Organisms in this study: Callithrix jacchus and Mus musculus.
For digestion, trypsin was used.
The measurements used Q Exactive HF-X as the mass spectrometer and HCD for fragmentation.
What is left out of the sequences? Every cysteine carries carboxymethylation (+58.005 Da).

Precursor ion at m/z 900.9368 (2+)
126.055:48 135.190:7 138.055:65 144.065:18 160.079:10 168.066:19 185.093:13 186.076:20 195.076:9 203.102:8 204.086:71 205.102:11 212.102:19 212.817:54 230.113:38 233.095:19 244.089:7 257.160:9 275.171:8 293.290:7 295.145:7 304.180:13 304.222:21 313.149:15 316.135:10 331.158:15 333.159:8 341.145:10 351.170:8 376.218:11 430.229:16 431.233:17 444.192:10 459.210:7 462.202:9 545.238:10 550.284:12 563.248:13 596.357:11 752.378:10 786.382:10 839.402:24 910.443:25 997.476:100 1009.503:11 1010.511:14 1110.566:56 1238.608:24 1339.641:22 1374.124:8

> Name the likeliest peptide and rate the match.
- MTTQTQISASTTSSTQK | almost certain

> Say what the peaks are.
- 997.476: y10
- 1110.566: y11
- 910.443: y9
- 1238.608: y12
- 839.402: y8
- 233.095: b2
- 430.229: internal TQIS
- 313.149: internal TTQ-H2O
- 331.158: internal TTQ
- 563.248: b5
- 550.284: y5
- 205.102: a2
- 376.218: y3
- 316.135: b3-H2O
- 444.192: b4-H2O
- 545.238: b5-H2O
- 786.382: b7-H2O
- 752.378: y7
- 462.202: b4
- 257.160: y2-H2O
- 275.171: y2

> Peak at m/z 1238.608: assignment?
The peak at m/z 1238.608 is the ion y12, which here means the last 12 residues (QISASTTSSTQK), charge 1+.

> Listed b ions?
b2, b4 and b5.

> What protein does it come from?
NADH-ubiquinone oxidoreductase chain 5 (ND5, A0A0U1XMA2, Callithrix jacchus), residues 563 to 579.

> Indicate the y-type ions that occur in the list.
y2, y3, y5, y7, y8, y9, y10, y11 and y12.